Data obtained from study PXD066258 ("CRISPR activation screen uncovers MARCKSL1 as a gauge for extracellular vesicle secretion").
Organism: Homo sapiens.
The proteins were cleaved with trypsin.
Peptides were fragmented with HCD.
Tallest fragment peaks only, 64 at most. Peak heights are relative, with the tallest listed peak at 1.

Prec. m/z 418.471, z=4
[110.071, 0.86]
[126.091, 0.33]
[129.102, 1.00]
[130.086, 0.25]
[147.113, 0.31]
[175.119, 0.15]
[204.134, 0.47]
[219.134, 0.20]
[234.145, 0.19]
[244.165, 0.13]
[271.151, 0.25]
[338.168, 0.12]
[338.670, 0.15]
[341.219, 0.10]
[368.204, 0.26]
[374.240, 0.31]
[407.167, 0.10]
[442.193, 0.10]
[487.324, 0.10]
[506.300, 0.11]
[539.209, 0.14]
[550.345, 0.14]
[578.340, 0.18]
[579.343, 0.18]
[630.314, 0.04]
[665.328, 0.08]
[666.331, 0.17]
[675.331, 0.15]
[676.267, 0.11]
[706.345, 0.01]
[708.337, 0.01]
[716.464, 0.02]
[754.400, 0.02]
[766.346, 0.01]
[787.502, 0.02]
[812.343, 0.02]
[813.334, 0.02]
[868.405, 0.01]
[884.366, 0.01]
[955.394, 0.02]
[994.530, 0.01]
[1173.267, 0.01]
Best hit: (+42.01)-THEEHHAAKTLGIGK
Reliability: confident
Could also be: none
Mods: acetylation on the N-terminus
Formula: C72H115N23O23
Matched intensity: 57%
Bond coverage: 9 of 14
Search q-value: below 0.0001
From protein: ATP-dependent 6-phosphofructokinase, muscle type (PFKM, P08237)
Order not shown by the fragments: T1-E4, K9-T10, G12-I13
Ion assignments: y1 at 147.113 | y2 at 204.134 | y4 at 374.240 | y5 at 487.324 | y5^2+ at 244.165 | y7 at 716.464 | y8 at 787.502 | b4 at 539.209 | b5 at 676.267 | b6 at 813.334 | b6^2+ at 407.167 | b7 at 884.366 | b8 at 955.394 | y1-H2O at 129.102 | y1-NH3 at 130.086 | internal LGIG at 341.219 | imm. H at 110.071